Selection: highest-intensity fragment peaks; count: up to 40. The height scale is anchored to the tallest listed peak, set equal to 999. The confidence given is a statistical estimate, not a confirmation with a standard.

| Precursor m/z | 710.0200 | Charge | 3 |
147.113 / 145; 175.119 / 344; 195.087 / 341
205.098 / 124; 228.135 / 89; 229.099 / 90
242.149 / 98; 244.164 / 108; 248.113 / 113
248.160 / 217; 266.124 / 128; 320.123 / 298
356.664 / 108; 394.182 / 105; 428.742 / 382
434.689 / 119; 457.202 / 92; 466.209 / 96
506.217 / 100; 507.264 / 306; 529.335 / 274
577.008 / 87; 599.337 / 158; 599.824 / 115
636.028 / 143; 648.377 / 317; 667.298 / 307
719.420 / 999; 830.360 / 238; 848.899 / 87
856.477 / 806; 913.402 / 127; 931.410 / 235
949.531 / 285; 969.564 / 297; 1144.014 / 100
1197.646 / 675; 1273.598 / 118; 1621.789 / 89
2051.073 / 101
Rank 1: HGAQLC(cam)YTPMLHAQVFVR
Match confidence: 0.90
Also possible: none
Modifications: carbamidomethylation on C6
Elemental formula: C95H146N28O24S2
Calculated monoisotopic mass: 2127.0506 Da
Precursor error: -5.8 ppm
Source protein: tRNA-dihydrouridine(16/17) synthase [NAD(P)(+)]-like (DUS1L, Q6P1R4)
Measured neutral mass: 2127.038 Da
Stretches of unproven order: H1-G2, P9-M10, Q14-V17
Peaks accounted for: 175.119 (y1 +R), 648.377 (y5), 719.420 (y6 +A), 856.477 (y7 +H), 428.742 (y7(2+)), 969.564 (y8 +L), 1197.646 (y10 +PM), 599.337 (y10(2+)), 1621.789 (y13 +C(cam)YT), 195.087 (b2 +HG), 266.124 (b3 +A), 394.182 (b4 +Q), 507.264 (b5 +L), 667.298 (b6 +C(cam)), 830.360 (b7 +Y), 931.410 (b8 +T), 466.209 (b8(2+)), 248.113 (b3-H2O), 913.402 (b8-H2O), 457.202 (b8-H2O(2+)), 506.217 (b9-NH3(2+)), 228.135 (int. QV), 229.099 (int. PM), 242.149 (int. QL)

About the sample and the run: Taxonomy: Homo sapiens. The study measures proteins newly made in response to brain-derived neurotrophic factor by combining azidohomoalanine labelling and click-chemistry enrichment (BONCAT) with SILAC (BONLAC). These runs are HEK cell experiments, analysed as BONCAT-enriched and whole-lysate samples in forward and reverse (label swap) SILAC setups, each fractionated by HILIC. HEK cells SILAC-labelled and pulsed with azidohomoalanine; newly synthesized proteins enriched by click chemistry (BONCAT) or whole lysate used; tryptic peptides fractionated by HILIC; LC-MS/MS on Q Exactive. Proteolytic enzyme: trypsin. Fragmentation was carried out by HCD.